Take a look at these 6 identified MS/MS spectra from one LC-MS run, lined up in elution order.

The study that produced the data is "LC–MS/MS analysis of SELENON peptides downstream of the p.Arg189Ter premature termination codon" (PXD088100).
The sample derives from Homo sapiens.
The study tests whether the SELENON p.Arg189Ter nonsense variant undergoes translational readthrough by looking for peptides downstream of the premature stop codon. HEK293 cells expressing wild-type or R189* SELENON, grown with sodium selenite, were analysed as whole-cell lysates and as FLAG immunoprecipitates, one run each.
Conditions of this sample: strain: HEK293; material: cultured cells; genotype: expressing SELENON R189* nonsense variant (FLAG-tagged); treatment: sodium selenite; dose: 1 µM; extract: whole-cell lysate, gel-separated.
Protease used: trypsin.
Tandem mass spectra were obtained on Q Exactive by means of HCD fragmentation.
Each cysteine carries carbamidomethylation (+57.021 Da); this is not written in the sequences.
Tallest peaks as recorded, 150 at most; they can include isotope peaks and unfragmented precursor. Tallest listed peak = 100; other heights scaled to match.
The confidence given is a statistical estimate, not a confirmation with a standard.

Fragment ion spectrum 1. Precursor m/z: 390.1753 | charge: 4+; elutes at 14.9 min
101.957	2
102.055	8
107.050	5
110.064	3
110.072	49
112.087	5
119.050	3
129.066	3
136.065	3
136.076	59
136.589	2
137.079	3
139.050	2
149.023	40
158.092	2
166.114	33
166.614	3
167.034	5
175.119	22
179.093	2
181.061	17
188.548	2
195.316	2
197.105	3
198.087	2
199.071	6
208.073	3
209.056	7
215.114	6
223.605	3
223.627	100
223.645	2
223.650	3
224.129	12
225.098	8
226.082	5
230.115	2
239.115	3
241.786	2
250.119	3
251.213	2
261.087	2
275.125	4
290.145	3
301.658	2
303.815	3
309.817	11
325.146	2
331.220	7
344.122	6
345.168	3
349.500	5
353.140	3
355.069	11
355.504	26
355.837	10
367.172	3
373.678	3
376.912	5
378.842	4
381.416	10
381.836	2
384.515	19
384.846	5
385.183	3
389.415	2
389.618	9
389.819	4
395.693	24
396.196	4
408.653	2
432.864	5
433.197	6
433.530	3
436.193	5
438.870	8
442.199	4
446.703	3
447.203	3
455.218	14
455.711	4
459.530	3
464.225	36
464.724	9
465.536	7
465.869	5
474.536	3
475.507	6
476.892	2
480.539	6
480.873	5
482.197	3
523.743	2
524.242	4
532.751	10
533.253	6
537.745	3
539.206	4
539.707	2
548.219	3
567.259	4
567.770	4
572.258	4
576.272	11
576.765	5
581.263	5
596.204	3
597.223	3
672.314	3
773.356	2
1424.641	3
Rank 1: ENYSHHTQDDRR 0.99
Modified residues: none | Formula: C62H92N24O24 | Bonds covered: 9 of 11 | Species: Homo sapiens | Residues whose order the peaks leave open: E1-N2, Q8-D9
Explained peaks: 223.627 [y3(2+)] | 136.076 [immonium Y] | 110.072 [immonium H] | 464.225 [y7(2+)] | 166.114 [y2(2+)] | 355.504 [y8(3+)] | 395.693 [y6(2+)] | 175.119 [y1] | 384.515 [y9(3+)] | 455.218 [y7-H2O(2+)] | 224.129 [y3(2+) 13C] | 576.272 [y9(2+)] | 309.817 [y7(3+)] | 355.837 [y8(3+) 13C] | 532.751 [y8(2+)] | 464.724 [y7(2+) 13C] | 438.870 [y10(3+)] | 225.098 [int SH] | 102.055 [a1] | 331.220 [y2] | 533.253 [y8(2+) 13C] | 215.114 [y3-NH3(2+)] | 384.846 [y9(3+) 13C] | 226.082 [b2-H2O] | 112.087 [immonium R-NH3] | 455.711 [y7-NH3(2+)] | 275.125 [int HH] | 396.196 [y6(2+) 13C] | 567.259 [y9-H2O(2+)] | 524.242 [y8-NH3(2+)] | 137.079 [immonium Y 13C] | 482.197 [int HTQD] | 345.168 [y5(2+)] | 197.105 [int SH-CO] | 385.183 [y9(3+) 13C2] | 672.314 [y5-NH3] | 239.115 [int HT] | 166.614 [y2(2+) 13C] | 367.172 [int HTQ] | 773.356 [y6-NH3] | 158.092 [y1-NH3] | 523.743 [y8-H2O(2+)] | 230.115 [int TQ]

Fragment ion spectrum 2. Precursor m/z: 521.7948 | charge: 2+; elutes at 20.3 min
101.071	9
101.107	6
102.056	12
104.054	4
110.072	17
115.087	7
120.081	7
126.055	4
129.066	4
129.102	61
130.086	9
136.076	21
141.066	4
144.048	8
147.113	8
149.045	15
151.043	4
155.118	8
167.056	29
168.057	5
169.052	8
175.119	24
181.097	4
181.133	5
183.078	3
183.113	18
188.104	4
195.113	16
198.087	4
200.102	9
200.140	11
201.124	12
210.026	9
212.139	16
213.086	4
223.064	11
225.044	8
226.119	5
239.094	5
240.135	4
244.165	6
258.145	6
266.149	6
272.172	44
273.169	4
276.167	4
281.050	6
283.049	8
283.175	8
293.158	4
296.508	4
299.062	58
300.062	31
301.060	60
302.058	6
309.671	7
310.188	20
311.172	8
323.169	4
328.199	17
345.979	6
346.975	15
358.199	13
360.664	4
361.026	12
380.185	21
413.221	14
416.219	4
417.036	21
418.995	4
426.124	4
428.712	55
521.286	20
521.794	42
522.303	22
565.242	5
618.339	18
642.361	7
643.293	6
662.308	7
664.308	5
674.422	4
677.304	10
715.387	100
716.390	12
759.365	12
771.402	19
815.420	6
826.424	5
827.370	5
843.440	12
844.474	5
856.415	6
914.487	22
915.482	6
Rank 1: KAQPPQAFR 0.99
Modified residues: none | Formula: C47H75N15O12 | Bonds covered: 5 of 8 | Species: Homo sapiens | Residues whose order the peaks leave open: P5-F8
Explained peaks: 715.387 [y6] | 521.794 [precursor(2+)] | 175.119 [y1] | 914.487 [y8] | 310.188 [b3-H2O] | 183.113 [b2-NH3] | 618.339 [y5] | 328.199 [b3] | 358.199 [y6(2+)] | 716.390 [y6 13C] | 200.140 [b2] | 101.071 [immonium Q] | 311.172 [b3-NH3] | 309.671 [y5(2+)] | 120.081 [immonium F] | 101.107 [a1] | 826.424 [y7-NH3]

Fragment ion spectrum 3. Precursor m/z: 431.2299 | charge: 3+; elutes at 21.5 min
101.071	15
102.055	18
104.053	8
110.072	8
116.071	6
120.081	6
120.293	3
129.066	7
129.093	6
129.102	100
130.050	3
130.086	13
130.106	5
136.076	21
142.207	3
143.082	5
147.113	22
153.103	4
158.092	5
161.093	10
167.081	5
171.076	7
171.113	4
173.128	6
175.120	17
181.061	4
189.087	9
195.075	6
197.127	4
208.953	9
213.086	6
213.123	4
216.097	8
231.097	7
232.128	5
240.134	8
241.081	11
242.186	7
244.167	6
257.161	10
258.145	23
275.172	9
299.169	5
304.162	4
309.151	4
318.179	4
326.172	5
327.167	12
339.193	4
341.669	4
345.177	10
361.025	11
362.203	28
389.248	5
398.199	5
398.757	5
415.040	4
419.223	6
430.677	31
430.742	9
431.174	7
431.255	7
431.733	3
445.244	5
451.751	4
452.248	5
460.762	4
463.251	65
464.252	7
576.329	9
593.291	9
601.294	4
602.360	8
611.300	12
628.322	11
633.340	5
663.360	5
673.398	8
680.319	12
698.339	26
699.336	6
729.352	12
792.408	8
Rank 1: EEIKESLTSQK 0.99
Modified residues: none | Formula: C54H94N14O22 | Bonds covered: 8 of 10 | Species: Homo sapiens | Residues whose order the peaks leave open: E1-I3
Explained peaks: 129.102 [y1-H2O] | 463.251 [y4] | 362.203 [y3] | 698.339 [b6-H2O] | 258.145 [y2-NH3] | 147.113 [y1] | 102.055 [a1] | 101.071 [immonium Q] | 130.086 [y1-NH3] | 611.300 [b5-H2O] | 241.081 [b2-H2O] | 345.177 [y3-NH3] | 257.161 [y2-H2O] | 576.329 [y5] | 275.172 [y2] | 792.408 [y7] | 231.097 [a2] | 464.252 [y4 13C] | 699.336 [b6-H2O 13C] | 445.244 [y4-H2O] | 663.360 [y6] | 452.248 [y8-NH3(2+)] | 130.106 [y1-H2O 13C] | 232.128 [y4(2+)] | 460.762 [y8(2+)] | 451.751 [y8-H2O(2+)]

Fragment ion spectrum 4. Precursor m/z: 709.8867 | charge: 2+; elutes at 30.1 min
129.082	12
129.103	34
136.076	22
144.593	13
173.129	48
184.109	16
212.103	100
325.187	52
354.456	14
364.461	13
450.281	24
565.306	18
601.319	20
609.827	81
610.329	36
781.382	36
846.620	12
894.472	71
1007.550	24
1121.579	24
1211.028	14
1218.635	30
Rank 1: SLPNILTDDRFK 0.99
Modified residues: none | Formula: C63H103N17O20 | Bonds covered: 7 of 11 | Species: Homo sapiens | Residues whose order the peaks leave open: S1-L2, T7-D8, R10-K12
Explained peaks: 212.103 [int PN] | 609.827 [y10(2+)] | 894.472 [y7] | 325.187 [int LPN] | 173.129 [a2] | 610.329 [y10(2+) 13C] | 781.382 [y6] | 129.103 [y1-H2O] | 1218.635 [y10] | 1121.579 [y9] | 1007.550 [y8] | 450.281 [y3] | 601.319 [y10-NH3(2+)] | 565.306 [y4] | 184.109 [int PN-CO]

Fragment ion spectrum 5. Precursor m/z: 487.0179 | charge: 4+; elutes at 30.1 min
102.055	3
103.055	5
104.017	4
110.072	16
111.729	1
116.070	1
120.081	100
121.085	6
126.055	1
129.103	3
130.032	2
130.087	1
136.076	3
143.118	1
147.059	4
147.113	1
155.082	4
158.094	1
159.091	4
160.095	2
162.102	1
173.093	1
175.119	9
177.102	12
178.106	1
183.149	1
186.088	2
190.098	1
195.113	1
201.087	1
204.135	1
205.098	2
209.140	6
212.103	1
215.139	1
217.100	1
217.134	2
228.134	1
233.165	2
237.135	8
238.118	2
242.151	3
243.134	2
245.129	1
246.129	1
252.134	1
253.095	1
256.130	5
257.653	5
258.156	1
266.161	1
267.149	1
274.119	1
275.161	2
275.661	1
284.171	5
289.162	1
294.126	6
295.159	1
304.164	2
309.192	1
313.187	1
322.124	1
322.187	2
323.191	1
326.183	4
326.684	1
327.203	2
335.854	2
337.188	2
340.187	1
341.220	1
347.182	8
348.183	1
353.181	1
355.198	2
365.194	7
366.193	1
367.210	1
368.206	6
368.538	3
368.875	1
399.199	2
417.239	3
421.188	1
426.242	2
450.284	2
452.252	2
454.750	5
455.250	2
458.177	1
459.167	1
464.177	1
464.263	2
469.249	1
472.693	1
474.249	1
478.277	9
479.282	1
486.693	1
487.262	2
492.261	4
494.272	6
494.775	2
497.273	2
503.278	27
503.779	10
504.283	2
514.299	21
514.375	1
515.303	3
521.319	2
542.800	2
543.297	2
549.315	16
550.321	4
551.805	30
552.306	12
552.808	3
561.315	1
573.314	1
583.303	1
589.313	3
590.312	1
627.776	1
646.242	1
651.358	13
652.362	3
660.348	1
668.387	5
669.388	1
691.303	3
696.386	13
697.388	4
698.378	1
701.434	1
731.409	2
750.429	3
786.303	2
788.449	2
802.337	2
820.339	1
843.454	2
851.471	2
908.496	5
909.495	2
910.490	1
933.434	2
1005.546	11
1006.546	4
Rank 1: HVQLAFFPPGTVHPLER 0.99
Modified residues: none | Formula: C92H137N25O22 | Bonds covered: 14 of 16 | Species: Homo sapiens | Residues whose order the peaks leave open: H1-V2, P14-L15
Explained peaks: 120.081 [immonium F] | 551.805 [y10(2+)] | 503.278 [y9(2+)] | 514.299 [y4] | 110.072 [immonium H] | 549.315 [b5] | 651.358 [y5] | 696.386 [b6] | 552.306 [y10(2+) 13C] | 1005.546 [y9] | 503.779 [y9(2+) 13C] | 478.277 [b4] | 175.119 [y1] | 347.182 [b3-H2O] | 237.135 [b2] | 365.194 [b3] | 368.206 [y10(3+)] | 121.085 [immonium F 13C] | 209.140 [a2] | 494.272 [y9-H2O(2+)] | 908.496 [y8] | 256.130 [int PGT] | 257.653 [y4(2+)] | 454.750 [y8(2+)] | 668.387 [a6] | 697.388 [b6 13C] | 326.183 [y5(2+)] | 1006.546 [y9 13C] | 550.321 [b5 13C] | 155.082 [int PG] | 368.538 [y10(3+) 13C] | 515.303 [y4 13C] | 102.055 [immonium E] | 589.313 [b11-H2O(2+)] | 552.808 [y10(2+) 13C2] | 750.429 [y6] | 242.151 [int QL] | 652.362 [y5 13C] | 275.161 [b5(2+)] | 543.297 [y10-NH3(2+)] | 504.283 [y9(2+) 13C2] | 426.242 [y7(2+)] | 494.775 [y9-H2O(2+) 13C] | 217.134 [int FP-CO] | 843.454 [b7] | 909.495 [y8 13C] | 455.250 [y8(2+) 13C] | 452.252 [int PPGTV] | 335.854 [y9(3+)] | 542.800 [y10-H2O(2+)] | 355.198 [int PGTV] | 304.164 [y2] | 450.284 [a4] | 521.319 [a5] | 851.471 [y7] | 497.273 [y4-NH3] | 238.118 [int PGT-H2O] | 243.134 [int LE] | 479.282 [b4 13C] | 313.187 [int QLA] | 669.388 [a6 13C] | 353.181 [int PPGT] | 228.134 [int VQ] | 348.183 [b3-H2O 13C] | 195.113 [int PP] | 215.139 [int LE-CO] | 158.094 [y1-NH3] | 341.220 [int VQL] | 258.156 [y4(2+) 13C] | 245.129 [int FP] | 368.875 [y10(3+) 13C2] | 340.187 [int PLE] | 326.684 [y5(2+) 13C] | 910.490 [y8 13C2] | 275.661 [b5(2+) 13C] | 252.134 [int PPG]

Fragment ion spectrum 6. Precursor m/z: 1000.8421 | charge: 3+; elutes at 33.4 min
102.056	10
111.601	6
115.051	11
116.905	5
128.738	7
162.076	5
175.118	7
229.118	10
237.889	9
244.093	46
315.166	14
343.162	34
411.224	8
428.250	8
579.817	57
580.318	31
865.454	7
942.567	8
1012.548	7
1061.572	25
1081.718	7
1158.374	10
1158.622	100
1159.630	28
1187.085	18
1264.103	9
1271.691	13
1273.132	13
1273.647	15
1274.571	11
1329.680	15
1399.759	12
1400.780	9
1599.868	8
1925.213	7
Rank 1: GGEVITASFDGETHSIQLPPVNSASFALR 0.90
Modified residues: none | Formula: C132H206N36O44 | Bonds covered: 13 of 28 | Species: Homo sapiens | Residues whose order the peaks leave open: T6-A7, S8-D10, G11-H14, S15-I16, P20-V21, N22-L28
Explained peaks: 1158.622 [y11] | 579.817 [y11(2+)] | 244.093 [b3] | 343.162 [b4] | 580.318 [y11(2+) 13C] | 1159.630 [y11 13C] | 1061.572 [y10] | 1187.085 [y22(2+)] | 1329.680 [y25(2+)] | 315.166 [a4] | 1271.691 [y12] | 1273.132 [y24(2+)] | 1399.759 [y13] | 115.051 [b2] | 229.118 [int EV] | 102.056 [immonium E] | 1599.868 [y15] | 175.118 [y1] | 865.454 [y8] | 1012.548 [y19(2+)]